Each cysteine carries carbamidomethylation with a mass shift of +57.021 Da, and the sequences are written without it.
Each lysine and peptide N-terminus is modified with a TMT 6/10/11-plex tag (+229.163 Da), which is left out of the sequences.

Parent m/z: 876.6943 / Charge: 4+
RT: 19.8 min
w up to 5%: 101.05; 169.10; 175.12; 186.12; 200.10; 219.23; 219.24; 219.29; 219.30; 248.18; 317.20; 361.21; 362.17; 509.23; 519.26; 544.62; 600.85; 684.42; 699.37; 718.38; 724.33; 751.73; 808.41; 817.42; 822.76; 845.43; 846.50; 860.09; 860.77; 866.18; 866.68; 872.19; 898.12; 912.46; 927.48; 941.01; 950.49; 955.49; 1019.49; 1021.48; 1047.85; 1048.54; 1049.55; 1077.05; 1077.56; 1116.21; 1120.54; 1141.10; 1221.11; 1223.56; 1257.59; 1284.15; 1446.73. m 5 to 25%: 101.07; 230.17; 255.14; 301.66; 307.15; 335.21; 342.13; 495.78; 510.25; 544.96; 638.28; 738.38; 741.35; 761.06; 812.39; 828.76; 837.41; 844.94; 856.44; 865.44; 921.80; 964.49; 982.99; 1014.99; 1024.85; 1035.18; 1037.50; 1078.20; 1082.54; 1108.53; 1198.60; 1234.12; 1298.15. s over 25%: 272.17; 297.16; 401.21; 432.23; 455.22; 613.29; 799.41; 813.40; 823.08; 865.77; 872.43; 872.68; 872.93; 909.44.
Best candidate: SDSNKPLCDRPGGGPVGQDAQPAQPDEPR
Confidence in the match: very strong, 99%
Elemental formula: C140[13C]8H237N43[15N]2O51S
Monoisotopic mass: 3502.7265 Da
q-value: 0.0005
Organism: Oceanidesulfovibrio marinus
Order not fixed by the main ion series: N4-K5, P6-L7, C8-D9, P11-G14, P15-V16, P25-D26
Fragment annotation: 101.07: immonium Q | 169.10: int(PA) | 175.12: y1 | 200.10: int(AQ) | 230.17: whole tag | 255.14: y2-NH3 | 272.17: y2 | 297.16: int(AQP) | 307.15: y5^2 | 317.20: b1 | 342.13: int(PDE) | 362.17: y6-H2O^2 | 401.21: y3 | 432.23: b2 | 455.22: y8^2 | 495.78: b5^2 | 509.23: int(PAQPD) | 510.25: y9-H2O^2 | 519.26: b3 | 544.62: b10^3 | 544.96: b10^3 13C | 600.85: b7^2 | 613.29: y5 | 638.28: int(PAQPDE) | 699.37: b16^3 | 718.38: b17^3 | 724.33: y6-NH3 | 738.38: b9^2 | 741.35: y6 | 761.06: b18^3 | 799.41: b19^3 | 812.39: y7 | 823.08: b20^3 | 856.44: b11-NH3^2 | 865.77: b21^3 | 872.19: precursor-H2O^4 | 872.43: precursor-NH3^4 | 872.68: precursor-NH3^4 13C | 872.93: precursor-NH3^4 13C2 | 898.12: b22^3 | 909.44: y8 | 921.80: b23^3 | 950.49: b14^2 | 964.49: b24^3 | 1014.99: y20^2 | 1019.49: y9-H2O | 1024.85: y27^3 | 1035.18: b26^3 | 1037.50: y9 | 1048.54: b16^2 | 1077.05: b17^2 | 1077.56: b17^2 13C | 1078.20: b27^3 | 1108.53: y10 | 1141.10: b18^2 | 1198.60: b19^2 | 1223.56: y11 | 1234.12: b20^2 | 1257.59: y24^2 | 1298.15: b21^2

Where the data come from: organism=Oceanidesulfovibrio marinus. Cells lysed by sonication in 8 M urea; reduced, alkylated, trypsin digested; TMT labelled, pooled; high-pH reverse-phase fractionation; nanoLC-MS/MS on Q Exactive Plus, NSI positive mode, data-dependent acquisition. Sample details: run type: fraction series; strain: CS1; material: cells. Digestion protease: trypsin. Spectra from Q Exactive Plus, fragmentation method HCD.